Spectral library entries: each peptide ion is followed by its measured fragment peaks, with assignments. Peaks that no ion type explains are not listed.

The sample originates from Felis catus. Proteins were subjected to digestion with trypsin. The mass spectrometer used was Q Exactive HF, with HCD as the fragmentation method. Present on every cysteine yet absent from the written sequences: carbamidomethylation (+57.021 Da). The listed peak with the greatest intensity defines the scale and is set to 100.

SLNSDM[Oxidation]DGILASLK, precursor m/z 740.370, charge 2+
• 129.102 ; intensité 21 <y1-H2O>
• 130.087 ; intensité 19 <y1-NH3>
• 147.113 ; intensité 40 <y1>
• 173.129 ; intensité 100 <a2>
• 201.123 ; intensité 31 <b2>
• 260.197 ; intensité 25 <y2>
• 286.141 ; intensité 10 <int. DGI>
• 347.228 ; intensité 20 <y3>
• 400.256 ; intensité 12 <y4-H2O>
• 418.265 ; intensité 16 <y4>
• 531.352 ; intensité 17 <y5>
• 701.455 ; intensité 10 <y7>
Assignment confidence: secure

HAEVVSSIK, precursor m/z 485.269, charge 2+
• 72.082 ; intensité 51 <V immonium>
• 84.045 ; intensité 7 <E-H2O immonium>
• 84.082 ; intensité 39 <K-NH3 immonium>
• 86.097 ; intensité 68 <L/I immonium>
• 102.056 ; intensité 5 <E immonium>
• 110.072 ; intensité 100 <H immonium>
• 129.102 ; intensité 61 <y1-H2O>
• 130.086 ; intensité 29 <y1-NH3>
• 147.113 ; intensité 50 <y1>
• 181.109 ; intensité 8 <a2>
• 209.104 ; intensité 31 <b2>
• 300.154 ; intensité 7 <int. AEV>
• 338.147 ; intensité 5 <b3>
• 347.231 ; intensité 5 <y3>
• 437.213 ; intensité 5 <b4>
• 536.279 ; intensité 7 <b5>
• 692.337 ; intensité 5 <b7-H2O>
• 761.450 ; intensité 4 <y7>
Assignment confidence: secure